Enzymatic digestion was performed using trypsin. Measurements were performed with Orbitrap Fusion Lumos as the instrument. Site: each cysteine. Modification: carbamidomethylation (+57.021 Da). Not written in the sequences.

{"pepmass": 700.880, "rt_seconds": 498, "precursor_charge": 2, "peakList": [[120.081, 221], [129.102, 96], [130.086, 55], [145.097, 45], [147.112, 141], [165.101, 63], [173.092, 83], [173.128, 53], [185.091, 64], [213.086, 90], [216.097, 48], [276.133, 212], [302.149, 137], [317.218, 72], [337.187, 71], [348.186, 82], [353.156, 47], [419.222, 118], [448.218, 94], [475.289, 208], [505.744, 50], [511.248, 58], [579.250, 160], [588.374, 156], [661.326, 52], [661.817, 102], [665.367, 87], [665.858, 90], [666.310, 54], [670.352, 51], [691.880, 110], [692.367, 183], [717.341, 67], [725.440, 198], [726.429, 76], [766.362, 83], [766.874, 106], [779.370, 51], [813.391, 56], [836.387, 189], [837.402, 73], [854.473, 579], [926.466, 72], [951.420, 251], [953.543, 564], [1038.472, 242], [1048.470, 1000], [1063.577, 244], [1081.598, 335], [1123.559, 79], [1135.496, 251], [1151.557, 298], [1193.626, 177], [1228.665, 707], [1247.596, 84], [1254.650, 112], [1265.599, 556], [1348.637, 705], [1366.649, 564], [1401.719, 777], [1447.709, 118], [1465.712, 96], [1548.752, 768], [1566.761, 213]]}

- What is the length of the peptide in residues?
  The peptide has 13 residues.

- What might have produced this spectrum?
  ATFQVEHLGTGLK
Chance of being right: 99%

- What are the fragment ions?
  147.112 y1 +K | 317.218 y3 +GL | 475.289 y5 +GT | 588.374 y6 +L | 725.440 y7 +H | 854.473 y8 +E | 953.543 y9 +V | 1081.598 y10 +Q | 1228.665 y11 +F | 665.367 y12(2+) +T | 173.092 b2 +AT | 448.218 b4 +FQ | 813.391 b7 +VEH | 926.466 b8 +L | 1254.650 b12 | 129.102 y1-H2O | 130.086 y1-NH3 | 419.222 y8-NH3(2+) | 1063.577 y10-H2O | 302.149 b3-H2O | 1123.559 b11-H2O | 145.097 a2 | 691.880 precursor-H2O(2+) | 692.367 precursor-NH3(2+) | 216.097 internal GTG | 120.081 imm(F)